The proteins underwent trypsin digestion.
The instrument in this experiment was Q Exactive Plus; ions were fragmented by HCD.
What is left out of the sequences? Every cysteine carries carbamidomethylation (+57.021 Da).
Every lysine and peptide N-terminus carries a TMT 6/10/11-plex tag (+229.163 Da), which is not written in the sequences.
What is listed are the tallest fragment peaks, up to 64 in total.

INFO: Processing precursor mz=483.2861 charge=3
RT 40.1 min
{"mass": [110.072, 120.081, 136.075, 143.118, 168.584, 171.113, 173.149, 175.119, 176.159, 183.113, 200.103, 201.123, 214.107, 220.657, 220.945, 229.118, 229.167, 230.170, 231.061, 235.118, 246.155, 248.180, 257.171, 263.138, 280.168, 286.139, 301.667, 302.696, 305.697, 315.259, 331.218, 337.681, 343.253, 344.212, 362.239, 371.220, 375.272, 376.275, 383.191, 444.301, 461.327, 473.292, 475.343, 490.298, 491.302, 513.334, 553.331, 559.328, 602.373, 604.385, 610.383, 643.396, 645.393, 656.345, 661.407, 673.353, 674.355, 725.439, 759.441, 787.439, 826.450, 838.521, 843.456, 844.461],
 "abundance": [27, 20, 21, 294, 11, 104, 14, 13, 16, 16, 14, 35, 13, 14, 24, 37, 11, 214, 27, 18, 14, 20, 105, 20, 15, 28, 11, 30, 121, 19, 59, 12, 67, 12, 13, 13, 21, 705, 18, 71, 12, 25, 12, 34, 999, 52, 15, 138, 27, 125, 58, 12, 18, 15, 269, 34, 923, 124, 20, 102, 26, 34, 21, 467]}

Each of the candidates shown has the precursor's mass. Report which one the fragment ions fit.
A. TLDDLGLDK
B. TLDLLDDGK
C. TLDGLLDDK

TLDDLGLDK, listed as A. Matched b and y ions by option: 12 for A, 4 for B and 6 for C.

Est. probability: 99%
Fragment matches:
  376.275 y1
  491.302 y2
  246.155 y2^2+
  604.385 y3
  302.696 y3^2+
  661.407 y4
  331.218 b1
  444.301 b2
  559.328 b3
  674.355 b4
  787.439 b5
  844.461 b6
  473.292 y2-18
  643.396 y4-18
  656.345 b4-18
  826.450 b6-18
  759.441 a5
  143.118 internal LG-28
  171.113 internal LG
  201.123 internal LD-28
  229.118 internal LD
  231.061 internal DD
  286.139 internal DLG
  230.170 intact tag